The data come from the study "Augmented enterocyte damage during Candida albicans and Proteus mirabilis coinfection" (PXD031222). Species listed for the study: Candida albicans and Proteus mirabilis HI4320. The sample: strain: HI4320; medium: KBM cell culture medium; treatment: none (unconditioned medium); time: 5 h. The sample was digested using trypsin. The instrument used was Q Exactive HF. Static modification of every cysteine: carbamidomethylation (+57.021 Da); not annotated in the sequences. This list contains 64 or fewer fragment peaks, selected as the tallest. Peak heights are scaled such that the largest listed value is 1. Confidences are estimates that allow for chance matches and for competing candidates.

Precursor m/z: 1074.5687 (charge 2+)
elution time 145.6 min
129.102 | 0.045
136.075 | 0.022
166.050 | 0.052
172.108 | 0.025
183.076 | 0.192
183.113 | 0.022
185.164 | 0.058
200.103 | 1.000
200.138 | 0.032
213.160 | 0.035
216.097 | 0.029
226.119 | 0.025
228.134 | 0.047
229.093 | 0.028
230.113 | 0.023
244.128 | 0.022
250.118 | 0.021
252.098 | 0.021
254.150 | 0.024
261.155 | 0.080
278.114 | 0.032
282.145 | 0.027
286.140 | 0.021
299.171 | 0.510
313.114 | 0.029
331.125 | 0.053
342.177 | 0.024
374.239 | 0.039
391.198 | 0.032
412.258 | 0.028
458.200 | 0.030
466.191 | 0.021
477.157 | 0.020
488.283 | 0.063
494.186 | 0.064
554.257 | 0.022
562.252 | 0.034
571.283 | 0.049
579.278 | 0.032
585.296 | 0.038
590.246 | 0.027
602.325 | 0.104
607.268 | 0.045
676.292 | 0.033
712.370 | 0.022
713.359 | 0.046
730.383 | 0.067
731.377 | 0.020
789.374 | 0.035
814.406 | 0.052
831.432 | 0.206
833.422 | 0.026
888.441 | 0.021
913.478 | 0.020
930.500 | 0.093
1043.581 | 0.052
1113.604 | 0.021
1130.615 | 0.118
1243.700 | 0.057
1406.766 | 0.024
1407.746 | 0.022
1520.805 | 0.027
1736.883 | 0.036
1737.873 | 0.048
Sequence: AQVIN(+0.98)TNYLSLVTQNNLNK, probability 0.95
Mods: deamidation on N5
Precursor mass error: +0.3 ppm
Bond coverage: 15 of 18
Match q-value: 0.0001
Labelled peaks:
129.102 | 0.045 y1-18
136.075 | 0.022 Y immonium
166.050 | 0.052 unassigned
172.108 | 0.025 a2
183.076 | 0.192 b2-17
183.113 | 0.022 unassigned
185.164 | 0.058 internal-VI-28
200.103 | 1.000 b2
200.138 | 0.032 internal-QV-28
213.160 | 0.035 internal-VI
216.097 | 0.029 internal-TN
226.119 | 0.025 unassigned
228.134 | 0.047 internal-QV
229.093 | 0.028 internal-NN
230.113 | 0.023 internal-TQ
244.128 | 0.022 y2-17
250.118 | 0.021 internal-NY-28
252.098 | 0.021 unassigned
254.150 | 0.024 unassigned
261.155 | 0.080 y2
278.114 | 0.032 internal-NY
282.145 | 0.027 b3-17
286.140 | 0.021 unassigned
299.171 | 0.510 b3
313.114 | 0.029 internal-N(+0.98)TN-18
331.125 | 0.053 internal-N(+0.98)TN
342.177 | 0.024 internal-NNL
374.239 | 0.039 y3
391.198 | 0.032 internal-NYL
412.258 | 0.028 b4
458.200 | 0.030 internal-TQNN
466.191 | 0.021 unassigned
477.157 | 0.020 unassigned
488.283 | 0.063 y4
494.186 | 0.064 internal-N(+0.98)TNY
554.257 | 0.022 unassigned
562.252 | 0.034 unassigned
571.283 | 0.049 unassigned
579.278 | 0.032 unassigned
585.296 | 0.038 y5-17
590.246 | 0.027 unassigned
602.325 | 0.104 y5
607.268 | 0.045 unassigned
676.292 | 0.033 unassigned
712.370 | 0.022 unassigned
713.359 | 0.046 y6-17
730.383 | 0.067 y6
731.377 | 0.020 unassigned
789.374 | 0.035 unassigned
814.406 | 0.052 y7-17
831.432 | 0.206 y7
833.422 | 0.026 unassigned
888.441 | 0.021 unassigned
913.478 | 0.020 y8-17
930.500 | 0.093 y8
1043.581 | 0.052 y9
1113.604 | 0.021 unassigned
1130.615 | 0.118 y10
1243.700 | 0.057 y11
1406.766 | 0.024 y12
1407.746 | 0.022 unassigned
1520.805 | 0.027 y13
1736.883 | 0.036 y15
1737.873 | 0.048 y15+i